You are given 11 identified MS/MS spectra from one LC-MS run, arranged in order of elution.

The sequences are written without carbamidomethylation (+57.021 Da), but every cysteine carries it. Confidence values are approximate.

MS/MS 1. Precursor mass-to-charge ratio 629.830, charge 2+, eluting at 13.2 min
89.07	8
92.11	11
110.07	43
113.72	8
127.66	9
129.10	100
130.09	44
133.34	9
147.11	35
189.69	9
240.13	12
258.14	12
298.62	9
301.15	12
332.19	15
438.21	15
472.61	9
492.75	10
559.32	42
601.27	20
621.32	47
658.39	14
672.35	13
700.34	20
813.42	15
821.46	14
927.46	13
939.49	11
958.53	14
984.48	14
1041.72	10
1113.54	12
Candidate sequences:
#1 KGDHYVLNGQK (prob. 0.99)
Protein match: Medium-chain specific acyl-CoA dehydrogenase, mitochondrial (MEDL_58753, A0A8S3UN61) | Measured neutral mass: 1257.645 Da
Peak annotations:
- y1, 147.11
- y3, 332.19
- y5, 559.32
- y6, 658.39
- y7, 821.46
- y8, 958.53
- b3, 301.15
- b4, 438.21
- b5, 601.27
- b6, 700.34
- b7, 813.42
- b8, 927.46
- b9, 984.48
- b9²⁺, 492.75
- y1-H2O, 129.10
- y1-NH3, 130.09
- y2-NH3, 258.14
- y10-NH3, 1113.54
- parent-NH3²⁺, 621.32
- imm. H, 110.07

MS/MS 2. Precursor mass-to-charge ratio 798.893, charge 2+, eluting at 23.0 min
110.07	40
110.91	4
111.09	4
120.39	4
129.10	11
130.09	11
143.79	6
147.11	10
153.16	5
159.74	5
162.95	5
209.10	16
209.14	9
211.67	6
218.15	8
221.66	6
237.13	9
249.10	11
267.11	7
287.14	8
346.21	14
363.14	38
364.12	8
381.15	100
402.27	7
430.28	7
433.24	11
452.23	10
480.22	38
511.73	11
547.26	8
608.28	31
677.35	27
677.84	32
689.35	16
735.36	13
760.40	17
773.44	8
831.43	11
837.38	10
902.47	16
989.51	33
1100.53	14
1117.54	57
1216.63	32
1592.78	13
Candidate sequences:
#1 NEHVQSAAANAASGAAK (prob. 0.99)
Protein match: Secretory carrier-associated membrane protein (MEDL_64099, A0A8S3V5G3) | Measured neutral mass: 1595.771 Da
Peak annotations:
- y1, 147.11
- y2, 218.15
- y4, 346.21
- y5, 433.24
- y8, 689.35
- y9, 760.40
- y10, 831.43
- y11, 902.47
- y12, 989.51
- y13, 1117.54
- y14, 1216.63
- y15²⁺, 677.35
- b3, 381.15
- b4, 480.22
- b5, 608.28
- b8, 837.38
- b10²⁺, 511.73
- b11²⁺, 547.26
- y1-H2O, 129.10
- y1-NH3, 130.09
- y13-NH3, 1100.53
- b3-H2O, 363.14
- b3-NH3, 364.12
- a4, 452.23
- int(HV-CO), 209.14
- int(HV), 237.13
- int(EH-H2O), 249.10
- int(EH), 267.11
- int(QSA), 287.14
- imm. H, 110.07

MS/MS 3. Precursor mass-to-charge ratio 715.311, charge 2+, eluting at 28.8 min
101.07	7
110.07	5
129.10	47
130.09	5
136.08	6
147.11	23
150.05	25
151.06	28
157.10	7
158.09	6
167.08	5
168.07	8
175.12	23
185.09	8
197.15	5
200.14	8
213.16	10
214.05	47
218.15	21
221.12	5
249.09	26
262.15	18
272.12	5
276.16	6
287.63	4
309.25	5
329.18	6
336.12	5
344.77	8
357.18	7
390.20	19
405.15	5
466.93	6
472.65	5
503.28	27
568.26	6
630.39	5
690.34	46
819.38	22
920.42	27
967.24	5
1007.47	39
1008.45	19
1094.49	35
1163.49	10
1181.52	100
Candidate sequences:
#1 TM[+15.9949]SSSTEGELESR (prob. 0.99)
Protein match: Golgin subfamily A member 5 (MEDL_7159, A0A8S3Q686) | Measured neutral mass: 1428.607 Da
Peak annotations:
- y1, 175.12
- y2, 262.15
- y6, 690.34
- y7, 819.38
- y8, 920.42
- y9, 1007.47
- y10, 1094.49
- y11, 1181.52
- b2, 249.09
- b3, 336.12
- y1-NH3, 158.09
- b2-CH4SO, 185.09
- b3-CH4SO, 272.12
- b4-H2O, 405.15

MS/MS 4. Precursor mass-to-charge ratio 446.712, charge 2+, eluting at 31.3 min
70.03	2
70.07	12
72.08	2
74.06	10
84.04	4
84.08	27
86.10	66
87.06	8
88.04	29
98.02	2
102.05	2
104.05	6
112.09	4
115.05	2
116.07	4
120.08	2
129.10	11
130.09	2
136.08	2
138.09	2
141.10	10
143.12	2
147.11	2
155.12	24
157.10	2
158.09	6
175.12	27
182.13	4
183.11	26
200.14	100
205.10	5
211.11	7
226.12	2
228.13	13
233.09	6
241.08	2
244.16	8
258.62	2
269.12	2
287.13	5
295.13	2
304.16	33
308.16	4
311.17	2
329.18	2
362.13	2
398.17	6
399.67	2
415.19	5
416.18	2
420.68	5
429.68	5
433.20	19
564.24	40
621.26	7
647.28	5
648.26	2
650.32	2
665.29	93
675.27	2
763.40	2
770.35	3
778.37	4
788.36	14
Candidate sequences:
#1 NLTMEER (prob. 0.99)
Measured neutral mass: 891.409 Da
Peak annotations:
- y1, 175.12
- y2, 304.16
- y3, 433.20
- y4, 564.24
- y5, 665.29
- y6, 778.37
- b2, 228.13
- b3, 329.18
- y1-NH3, 158.09
- y2-NH3, 287.13
- y3-H2O, 415.19
- y3-NH3, 416.18
- y5-H2O, 647.28
- y5-NH3, 648.26
- b2-NH3, 211.11
- b3-H2O, 311.17
- a1, 87.06
- a2, 200.14
- int(TM-CO), 205.10
- int(TM), 233.09
- int(TME), 362.13
- imm. T, 74.06
- imm. E-H2O, 84.04
- imm. L/I, 86.10
- imm. E, 102.05
- imm. M, 104.05
- imm. R-NH3, 112.09

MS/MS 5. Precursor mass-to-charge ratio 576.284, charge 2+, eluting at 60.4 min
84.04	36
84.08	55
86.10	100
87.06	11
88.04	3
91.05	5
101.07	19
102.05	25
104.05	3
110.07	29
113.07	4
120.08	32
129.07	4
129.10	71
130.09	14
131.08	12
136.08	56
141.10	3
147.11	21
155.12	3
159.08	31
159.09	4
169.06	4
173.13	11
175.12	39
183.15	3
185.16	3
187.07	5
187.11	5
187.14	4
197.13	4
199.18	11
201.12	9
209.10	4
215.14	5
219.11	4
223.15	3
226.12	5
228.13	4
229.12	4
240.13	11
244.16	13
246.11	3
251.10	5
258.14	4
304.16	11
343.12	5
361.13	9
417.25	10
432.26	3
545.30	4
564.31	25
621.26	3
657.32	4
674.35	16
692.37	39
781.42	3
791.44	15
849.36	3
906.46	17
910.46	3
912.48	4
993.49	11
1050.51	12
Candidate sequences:
#1 TGSDVQFIER (prob. 0.90)
Protein match: UTP--glucose-1-phosphate uridylyltransferase (MEDL_63916, A0A8S3VF90) | Measured neutral mass: 1150.553 Da
Peak annotations:
- y1, 175.12
- y2, 304.16
- y3, 417.25
- y4, 564.31
- y5, 692.37
- y6, 791.44
- y7, 906.46
- y8, 993.49
- y9, 1050.51
- b2, 159.08
- b3, 246.11
- b4, 361.13
- b4-H2O, 343.12
- a2, 131.08
- int(VQ), 228.13
- imm. E-H2O, 84.04
- imm. L/I, 86.10
- imm. D, 88.04
- imm. Q, 101.07
- imm. E, 102.05
- imm. F, 120.08

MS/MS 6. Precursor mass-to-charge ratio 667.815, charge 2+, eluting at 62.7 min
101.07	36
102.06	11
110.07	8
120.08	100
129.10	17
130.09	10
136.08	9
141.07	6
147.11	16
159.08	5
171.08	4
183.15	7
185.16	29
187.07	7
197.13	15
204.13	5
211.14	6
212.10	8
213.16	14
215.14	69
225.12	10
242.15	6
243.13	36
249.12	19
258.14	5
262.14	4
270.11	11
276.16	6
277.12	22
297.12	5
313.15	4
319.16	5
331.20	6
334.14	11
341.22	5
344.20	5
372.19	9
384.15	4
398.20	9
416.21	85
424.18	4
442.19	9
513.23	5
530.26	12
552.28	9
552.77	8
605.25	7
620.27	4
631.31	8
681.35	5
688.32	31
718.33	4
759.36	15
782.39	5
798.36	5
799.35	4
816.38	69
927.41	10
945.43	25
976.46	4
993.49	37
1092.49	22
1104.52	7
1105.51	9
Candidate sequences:
#1 ELFEGAGTNPGDK (prob. 0.99)
Protein match: ATPeV0D (MEDL_1625, A0A8S3PWX2) | Measured neutral mass: 1333.615 Da
Peak annotations:
- y1, 147.11
- y2, 262.14
- y3, 319.16
- y4, 416.21
- y5, 530.26
- y6, 631.31
- y7, 688.32
- y8, 759.36
- y9, 816.38
- y10, 945.43
- y11, 1092.49
- b2, 243.13
- y1-H2O, 129.10
- y1-NH3, 130.09
- y4-H2O, 398.20
- y5-NH3, 513.23
- y10-H2O, 927.41
- b2-H2O, 225.12
- b3-H2O, 372.19
- a1, 102.06
- a2, 215.14
- int(GT-H2O), 141.07
- int(GT), 159.08
- int(EG), 187.07
- int(NP), 212.10
- int(FE-CO), 249.12
- int(PGD), 270.11
- int(FE), 277.12
- int(TNP), 313.15
- int(FEG), 334.14
- int(NPGD), 384.15
- imm. F, 120.08

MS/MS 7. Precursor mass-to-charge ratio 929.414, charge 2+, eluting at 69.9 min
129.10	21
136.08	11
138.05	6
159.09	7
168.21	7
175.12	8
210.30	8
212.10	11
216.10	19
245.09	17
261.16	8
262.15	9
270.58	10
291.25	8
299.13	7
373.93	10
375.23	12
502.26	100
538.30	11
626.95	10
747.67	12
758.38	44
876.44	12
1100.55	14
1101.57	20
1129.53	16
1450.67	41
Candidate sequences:
#1 TNQPM[+15.9949]YYWGGAAPGSNK (prob. 0.90)
Protein match: CNTNAP2 (MEDL_49520, A0A8S3TT67) | Measured neutral mass: 1856.813 Da
Peak annotations:
- y2, 261.16
- y5, 502.26
- y9, 758.38
- b2, 216.10
- y1-H2O, 129.10
- y14-CH4SO, 1450.67
- int(PM[+15.9949]), 245.09
- imm. Y, 136.08
- imm. W, 159.09

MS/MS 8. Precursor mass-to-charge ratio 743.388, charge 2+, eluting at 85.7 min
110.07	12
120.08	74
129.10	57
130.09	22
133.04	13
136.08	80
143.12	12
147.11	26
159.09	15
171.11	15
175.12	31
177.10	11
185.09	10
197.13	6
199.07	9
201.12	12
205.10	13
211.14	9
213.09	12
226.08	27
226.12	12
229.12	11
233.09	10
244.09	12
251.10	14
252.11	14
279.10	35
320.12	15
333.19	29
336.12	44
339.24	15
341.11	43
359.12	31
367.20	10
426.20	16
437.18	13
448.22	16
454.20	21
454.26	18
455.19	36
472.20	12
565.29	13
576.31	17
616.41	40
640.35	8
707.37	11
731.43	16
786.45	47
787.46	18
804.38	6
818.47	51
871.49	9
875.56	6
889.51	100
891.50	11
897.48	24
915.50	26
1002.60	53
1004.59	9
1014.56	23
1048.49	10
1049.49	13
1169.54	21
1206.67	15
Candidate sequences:
#1 ENDLVEPIKDWK (prob. 0.90)
Protein match: RP-L24 (MEDL_34809, A0A8S3SKS2) | Measured neutral mass: 1484.761 Da
Peak annotations:
- y1, 147.11
- y2, 333.19
- y3, 448.22
- y4, 576.31
- y6, 786.45
- y7, 915.50
- y8, 1014.56
- b2, 244.09
- b3, 359.12
- b4, 472.20
- y1-H2O, 129.10
- y1-NH3, 130.09
- y7-H2O, 897.48
- b2-H2O, 226.08
- b3-H2O, 341.11
- int(PIK), 339.24
- imm. W, 159.09

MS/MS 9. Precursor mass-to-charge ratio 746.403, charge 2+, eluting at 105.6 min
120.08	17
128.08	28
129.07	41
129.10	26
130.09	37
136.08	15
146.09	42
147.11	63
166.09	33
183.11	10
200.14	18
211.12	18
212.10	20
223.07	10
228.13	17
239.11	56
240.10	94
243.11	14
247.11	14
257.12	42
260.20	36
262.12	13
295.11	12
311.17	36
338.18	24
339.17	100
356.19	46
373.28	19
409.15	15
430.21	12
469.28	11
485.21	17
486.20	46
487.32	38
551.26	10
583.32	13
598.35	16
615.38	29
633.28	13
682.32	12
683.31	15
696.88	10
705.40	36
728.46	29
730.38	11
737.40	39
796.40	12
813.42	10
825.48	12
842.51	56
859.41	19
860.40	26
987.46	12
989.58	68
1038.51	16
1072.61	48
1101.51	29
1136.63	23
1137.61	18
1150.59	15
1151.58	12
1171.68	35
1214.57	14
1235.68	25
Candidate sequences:
#1 QQVM[+15.9949]FNLQNLIK (prob. 0.99)
Measured neutral mass: 1490.791 Da
Peak annotations:
- y1, 147.11
- y2, 260.20
- y3, 373.28
- y4, 487.32
- y5, 615.38
- y6, 728.46
- y7, 842.51
- y8, 989.58
- y10, 1235.68
- b2, 257.12
- b3, 356.19
- y1-H2O, 129.10
- y1-NH3, 130.09
- y5-NH3, 598.35
- y7-NH3, 825.48
- y9-CH4SO, 1072.61
- y10-CH4SO, 1171.68
- b2-H2O, 239.11
- b2-NH3, 240.10
- b3-H2O, 338.18
- b3-NH3, 339.17
- b4-H2O, 485.21
- b4-NH3, 486.20
- b7-CH4SO, 813.42
- b7-H2O, 859.41
- b7-NH3, 860.40
- b8-H2O, 987.46
- b9-H2O, 1101.51
- parent-H2O²⁺, 737.40
- int(QV-CO), 200.14
- int(QV), 228.13
- int(QN), 243.11
- int(VM[+15.9949]), 247.11
- int(FN), 262.12
- int(M[+15.9949]F), 295.11
- int(M[+15.9949]FN), 409.15
- int(LQNL), 469.28
- imm. F, 120.08

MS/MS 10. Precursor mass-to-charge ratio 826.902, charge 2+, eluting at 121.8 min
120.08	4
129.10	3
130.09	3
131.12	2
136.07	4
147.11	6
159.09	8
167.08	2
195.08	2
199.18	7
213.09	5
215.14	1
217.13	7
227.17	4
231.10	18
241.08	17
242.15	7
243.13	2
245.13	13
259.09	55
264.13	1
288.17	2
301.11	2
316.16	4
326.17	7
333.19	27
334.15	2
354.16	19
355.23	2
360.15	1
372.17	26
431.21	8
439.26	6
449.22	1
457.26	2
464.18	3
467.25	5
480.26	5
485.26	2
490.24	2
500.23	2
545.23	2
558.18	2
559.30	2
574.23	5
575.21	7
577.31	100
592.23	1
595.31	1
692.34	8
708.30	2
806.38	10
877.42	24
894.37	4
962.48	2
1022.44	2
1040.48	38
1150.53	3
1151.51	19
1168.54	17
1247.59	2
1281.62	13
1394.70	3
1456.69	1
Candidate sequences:
#1 EELLQYANDPFWK (prob. 0.99)
Measured neutral mass: 1651.789 Da
Peak annotations:
- y1, 147.11
- y2, 333.19
- y3, 480.26
- y4, 577.31
- y5, 692.34
- y6, 806.38
- y7, 877.42
- y8, 1040.48
- y9, 1168.54
- y10, 1281.62
- y11, 1394.70
- b2, 259.09
- b3, 372.17
- b4, 485.26
- y1-H2O, 129.10
- y1-NH3, 130.09
- y2-NH3, 316.16
- y4-H2O, 559.30
- y9-H2O, 1150.53
- y9-NH3, 1151.51
- b2-H2O, 241.08
- b3-H2O, 354.16
- b4-H2O, 467.25
- b5-H2O, 595.31
- a2, 231.10
- a4, 457.26
- int(LL-CO), 199.18
- int(DP), 213.09
- int(EL-CO), 215.14
- int(PF-CO), 217.13
- int(LL), 227.17
- int(LQ), 242.15
- int(EL), 243.13
- int(PF), 245.13
- int(AND), 301.11
- int(FW), 334.15
- int(LLQ), 355.23
- int(DPF), 360.15
- int(PFW), 431.21
- int(YAND), 464.18
- imm. F, 120.08
- imm. Y, 136.07
- imm. W, 159.09

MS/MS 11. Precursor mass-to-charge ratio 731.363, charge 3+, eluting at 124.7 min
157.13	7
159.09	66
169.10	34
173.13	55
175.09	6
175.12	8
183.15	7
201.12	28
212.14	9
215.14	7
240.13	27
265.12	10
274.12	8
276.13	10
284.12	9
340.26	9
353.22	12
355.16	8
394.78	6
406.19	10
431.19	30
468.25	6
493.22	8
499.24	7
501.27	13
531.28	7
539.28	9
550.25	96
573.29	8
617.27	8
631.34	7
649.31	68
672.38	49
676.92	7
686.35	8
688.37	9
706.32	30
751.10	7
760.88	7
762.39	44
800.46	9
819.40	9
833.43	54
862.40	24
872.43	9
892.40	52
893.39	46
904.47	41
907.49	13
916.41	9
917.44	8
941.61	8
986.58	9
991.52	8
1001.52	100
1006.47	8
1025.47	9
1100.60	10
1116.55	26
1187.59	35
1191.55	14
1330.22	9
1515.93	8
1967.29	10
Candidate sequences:
#1 M[+15.9949]KPAFDWLADPAALVGSSGDK (prob. 0.99)
Protein match: Vinculin (MEDL_36897, A0A8S3SQS6) | Measured neutral mass: 2191.067 Da
Peak annotations:
- y4, 406.19
- y5, 493.22
- y6, 550.25
- y7, 649.31
- y8, 762.39
- y9, 833.43
- y10, 904.47
- y11, 1001.52
- y11²⁺, 501.27
- y12, 1116.55
- y13, 1187.59
- b2, 276.13
- b6, 706.32
- b7, 892.40
- b10, 1191.55
- b2-CH4SO, 212.14
- int(PA), 169.10
- int(PAA), 240.13
- int(ADP), 284.12
- int(PAAL), 353.22
- int(ADPA), 355.16
- int(PAFD), 431.19
- int(PAFDW), 617.27
- imm. W, 159.09

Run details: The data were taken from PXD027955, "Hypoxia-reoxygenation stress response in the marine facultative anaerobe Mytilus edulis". Species sampled: Mytilus edulis. Sample details: material: digestive gland mitochondria; extract: phosphoprotein enrichment; treatment: hypoxia-reoxygenation (10 min anoxia, 15 min reoxygenation). Cleaved with trypsin. The instrument in this experiment was Q Exactive.